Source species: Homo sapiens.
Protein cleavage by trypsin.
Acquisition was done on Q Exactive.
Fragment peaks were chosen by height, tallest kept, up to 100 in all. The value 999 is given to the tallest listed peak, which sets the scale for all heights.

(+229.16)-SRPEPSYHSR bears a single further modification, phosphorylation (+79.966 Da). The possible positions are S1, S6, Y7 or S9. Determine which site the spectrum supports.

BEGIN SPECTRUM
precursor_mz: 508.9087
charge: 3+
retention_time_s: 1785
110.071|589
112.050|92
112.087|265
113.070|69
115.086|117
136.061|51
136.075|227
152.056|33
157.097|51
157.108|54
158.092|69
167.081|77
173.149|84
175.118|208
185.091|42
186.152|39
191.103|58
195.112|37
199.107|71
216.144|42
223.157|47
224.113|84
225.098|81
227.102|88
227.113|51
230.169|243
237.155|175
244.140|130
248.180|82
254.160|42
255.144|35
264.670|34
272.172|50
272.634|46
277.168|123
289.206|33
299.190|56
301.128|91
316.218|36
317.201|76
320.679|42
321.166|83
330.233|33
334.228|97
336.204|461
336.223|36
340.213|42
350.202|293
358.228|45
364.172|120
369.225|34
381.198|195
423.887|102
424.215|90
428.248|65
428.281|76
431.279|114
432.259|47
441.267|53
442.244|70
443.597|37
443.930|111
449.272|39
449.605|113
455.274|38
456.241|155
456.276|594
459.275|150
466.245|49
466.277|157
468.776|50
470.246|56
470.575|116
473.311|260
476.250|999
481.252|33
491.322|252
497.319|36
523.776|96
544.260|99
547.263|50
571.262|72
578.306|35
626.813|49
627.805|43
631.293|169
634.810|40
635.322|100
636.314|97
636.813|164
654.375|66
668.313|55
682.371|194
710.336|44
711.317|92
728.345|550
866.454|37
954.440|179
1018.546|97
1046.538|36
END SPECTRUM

Modification at S9 explains b7++ at 523.776 and b7 at 1046.538; modification at Y7 does not. There is a fit between b6++ at 442.244, b7++ at 523.776 and b7 at 1046.538 and S9, and none between b6++ at 442.244, b7++ at 523.776 and b7 at 1046.538 and S6. When tested against b2++ at 237.155, b4++ at 350.202 and b7++ at 523.776, the placement at S9 holds and the placement at S1 does not. Modification site S9, peptide (+229.16)-SRPEPSYHS(+79.97)R.

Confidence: 0.99
Fragment assignments: imm(H) = 110.071; imm(R-NH3) = 112.087; imm(Y) = 136.075; internal PS-CO = 157.097; y1-H2O = 157.108; y1-NH3 = 158.092; internal PS-H2O = 167.081; y1 = 175.118; internal PS = 185.091; y3-H3PO4++ = 191.103; internal PE-CO = 199.107; internal PE = 227.102; cleaved tag = 230.169; b2++ = 237.155; y2-H3PO4 = 244.140; internal RP = 254.160; y4-H3PO4++ = 272.634; b3-NH3++ = 277.168; a1 = 289.206; internal YH = 301.128; b1 = 317.201; b4++ = 350.202; y3-H3PO4 = 381.198; b6++ = 442.244; b2-NH3 = 456.276; prec-H3PO4+++ = 476.250; b7++ = 523.776; y4-H3PO4 = 544.260; b9-H3PO4++ = 626.813; y5-H3PO4 = 631.293; b4-NH3 = 682.371; y6-H3PO4 = 728.345; b6-NH3 = 866.454; y8-H3PO4 = 954.440; a7 = 1018.546; b7 = 1046.538